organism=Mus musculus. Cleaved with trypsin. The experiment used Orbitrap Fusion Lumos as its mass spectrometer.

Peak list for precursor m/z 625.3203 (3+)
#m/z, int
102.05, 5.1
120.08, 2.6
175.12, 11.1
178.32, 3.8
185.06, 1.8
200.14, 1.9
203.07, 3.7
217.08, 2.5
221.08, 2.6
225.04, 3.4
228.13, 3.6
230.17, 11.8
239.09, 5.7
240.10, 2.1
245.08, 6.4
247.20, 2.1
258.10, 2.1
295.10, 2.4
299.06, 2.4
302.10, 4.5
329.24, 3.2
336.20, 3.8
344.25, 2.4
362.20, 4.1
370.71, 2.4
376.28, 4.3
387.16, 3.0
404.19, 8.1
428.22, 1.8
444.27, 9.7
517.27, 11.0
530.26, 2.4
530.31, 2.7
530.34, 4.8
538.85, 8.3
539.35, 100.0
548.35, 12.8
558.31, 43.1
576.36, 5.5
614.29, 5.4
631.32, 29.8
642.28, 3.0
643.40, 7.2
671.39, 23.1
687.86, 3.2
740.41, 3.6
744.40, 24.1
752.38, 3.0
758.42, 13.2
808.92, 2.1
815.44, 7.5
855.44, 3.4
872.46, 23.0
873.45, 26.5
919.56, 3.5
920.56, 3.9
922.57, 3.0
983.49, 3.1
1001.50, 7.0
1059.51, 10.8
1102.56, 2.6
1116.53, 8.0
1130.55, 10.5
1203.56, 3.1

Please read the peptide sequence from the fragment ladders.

Charge 3+ and m/z 625.3203 put the neutral mass of the precursor at 1872.939 Da.

y series, C-terminal end first, starting from the mass of water plus a proton (19.018):
y1 175.12: +156.10 = R
y3 404.19: +229.07 = a gap that may be D + N (this step gives no order)
y4 517.27: +113.08 = L/I
y5 631.32: +114.05 = N
y6 744.40: +113.08 = L/I
y7 815.44: +71.04 = A
y8 872.46: +57.02 = G
y9 1001.50: +129.04 = E
y10 1116.53: +115.03 = D
y11 1203.56: +87.03 = S
Step from the final y ion to the whole peptide (MH+): 670.39 = a stretch that the mass alone does not identify

b ions in order from the N-terminus, measured from a proton (1.007):
b1 329.24: +328.23 = V with the terminal +229.16
b2 444.27: +115.03 = D
b3 558.31: +114.04 = N
b4 671.39: +113.08 = L/I
b5 758.42: +87.03 = S
b6 873.45: +115.03 = D
b? 1059.51: +186.06 = a gap that may be W, or A + D, or E + G (this step gives no order)
b? 1130.55: +71.04 = A

So far the sequence reads (+229.16)-VDNLSDEGALNL{229.07}R, with masses in place of the unread parts. L = Leu or Ile.

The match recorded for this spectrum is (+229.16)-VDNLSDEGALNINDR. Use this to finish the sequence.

ND weighs 229.070, for the gap of 229.07.
Total: 1872.938 Da calculated, 1872.939 Da from the precursor.

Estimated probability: 0.99
Explained peaks: b3 = 558.31, y5 = 631.32, b6 = 873.45, y6 = 744.40, b4 = 671.39, y8 = 872.46, b5 = 758.42, cleaved tag = 230.17, y1 = 175.12, y4 = 517.27, b8 = 1059.51, b9 = 1130.55, b2 = 444.27, y3 = 404.19, y10 = 1116.53, y7 = 815.44, a4 = 643.40, y9 = 1001.50, int DE = 245.08, y5-NH3 = 614.29, Imm-E = 102.05, int DEG = 302.10, int SD = 203.07, int NL = 228.13, b5-H2O = 740.41, b6-H2O = 855.44, b1 = 329.24, y9-H2O = 983.49, y11 = 1203.56, y3-NH3 = 387.16, a3 = 530.31, a9 = 1102.56, int DE-CO = 217.08, int NL-CO = 200.14, y8-NH3²⁺ = 428.22, int SD-H2O = 185.06